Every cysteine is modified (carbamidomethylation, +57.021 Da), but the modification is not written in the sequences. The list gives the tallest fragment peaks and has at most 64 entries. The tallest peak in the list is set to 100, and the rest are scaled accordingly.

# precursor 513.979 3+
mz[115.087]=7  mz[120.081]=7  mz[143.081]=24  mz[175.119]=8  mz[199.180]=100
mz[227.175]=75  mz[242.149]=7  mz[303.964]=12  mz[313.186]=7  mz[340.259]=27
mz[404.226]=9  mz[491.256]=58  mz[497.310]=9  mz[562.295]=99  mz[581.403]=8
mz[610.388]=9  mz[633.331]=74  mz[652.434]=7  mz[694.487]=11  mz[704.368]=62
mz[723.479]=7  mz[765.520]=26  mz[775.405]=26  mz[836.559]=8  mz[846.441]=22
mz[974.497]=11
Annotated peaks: 175.119 -> y1 | 404.226 -> y3 | 491.256 -> y4 | 562.295 -> y5 | 633.331 -> y6 | 704.368 -> y7 | 775.405 -> y8 | 846.441 -> y9 | 974.497 -> y11 | 227.175 -> b2 | 340.259 -> b3 | 694.487 -> b7 | 765.520 -> b8 | 836.559 -> b9 | 199.180 -> a2 | 115.087 -> int AA-CO | 143.081 -> int AA | 242.149 -> int LGA | 313.186 -> int LGAA
First choice: LLLLLGAAAAAASQTR
Chance of being right: 99%
Lower-ranked matches: none found
Matched intensity: 92%
Backbone bonds with an ion: 11 of 15
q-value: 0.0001
Residues whose order the peaks leave open: G6-A7, Q14-T15

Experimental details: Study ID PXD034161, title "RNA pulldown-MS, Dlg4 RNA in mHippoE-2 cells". The sample under study is from Mus musculus. The sample: strain: mHippoE-2; material: hippocampal cell line lysate; extract: RNA pulldown, streptavidin-agarose, biotin elution. Cleaved with trypsin. Which instrument? Q Exactive HF.